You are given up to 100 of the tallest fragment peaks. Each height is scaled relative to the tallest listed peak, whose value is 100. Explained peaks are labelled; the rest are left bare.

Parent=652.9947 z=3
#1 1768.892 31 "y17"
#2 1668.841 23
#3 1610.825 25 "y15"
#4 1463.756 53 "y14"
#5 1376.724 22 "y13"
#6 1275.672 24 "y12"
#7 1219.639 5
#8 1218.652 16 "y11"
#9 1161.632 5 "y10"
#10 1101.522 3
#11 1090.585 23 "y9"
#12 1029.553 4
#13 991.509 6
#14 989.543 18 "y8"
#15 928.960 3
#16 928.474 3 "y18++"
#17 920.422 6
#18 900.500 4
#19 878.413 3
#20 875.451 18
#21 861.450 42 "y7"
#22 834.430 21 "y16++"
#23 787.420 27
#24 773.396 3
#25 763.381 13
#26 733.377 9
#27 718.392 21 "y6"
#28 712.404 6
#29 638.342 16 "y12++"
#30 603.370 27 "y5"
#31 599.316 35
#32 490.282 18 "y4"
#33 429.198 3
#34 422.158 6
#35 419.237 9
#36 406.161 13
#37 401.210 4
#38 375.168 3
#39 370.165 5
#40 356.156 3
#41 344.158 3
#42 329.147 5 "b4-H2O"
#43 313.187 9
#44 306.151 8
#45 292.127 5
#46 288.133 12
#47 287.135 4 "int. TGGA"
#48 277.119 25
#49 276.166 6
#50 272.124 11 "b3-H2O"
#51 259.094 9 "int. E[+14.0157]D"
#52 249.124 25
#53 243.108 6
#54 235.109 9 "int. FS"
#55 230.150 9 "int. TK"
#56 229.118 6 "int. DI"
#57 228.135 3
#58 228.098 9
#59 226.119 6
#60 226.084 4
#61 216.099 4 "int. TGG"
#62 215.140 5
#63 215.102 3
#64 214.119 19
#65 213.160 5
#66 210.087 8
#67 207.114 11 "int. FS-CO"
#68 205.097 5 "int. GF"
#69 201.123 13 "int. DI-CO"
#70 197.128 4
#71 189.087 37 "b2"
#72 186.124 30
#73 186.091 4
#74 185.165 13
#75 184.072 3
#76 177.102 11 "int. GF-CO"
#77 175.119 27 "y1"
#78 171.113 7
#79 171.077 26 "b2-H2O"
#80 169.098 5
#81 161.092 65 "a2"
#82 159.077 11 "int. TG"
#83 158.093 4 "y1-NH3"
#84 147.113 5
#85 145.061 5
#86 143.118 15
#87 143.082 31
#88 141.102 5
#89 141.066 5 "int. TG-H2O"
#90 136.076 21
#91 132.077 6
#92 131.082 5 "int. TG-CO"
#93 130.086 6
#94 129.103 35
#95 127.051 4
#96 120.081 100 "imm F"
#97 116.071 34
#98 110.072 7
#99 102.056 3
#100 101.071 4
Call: TSTGFSTGGATKE[+14.0157]DIALMR (prob. 90%)
PTMs: methylation on E13
Elemental formula: C82H137N23O30S
Intensity explained: 54%
Bonds covered: 16 of 18
Source protein: Deoxyribose-phosphate aldolase (deoC, P39121)
Position in protein: 153-171
Species: Bacillus subtilis
Precursor neutral mass: 1955.962 Da

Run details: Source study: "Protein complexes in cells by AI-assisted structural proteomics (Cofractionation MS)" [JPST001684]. Derived from Bacillus subtilis subsp. subtilis str. 168. Experimental condition: strain: 168. Enzymatic digestion was performed using trypsin. Tandem mass spectra were obtained on Q Exactive.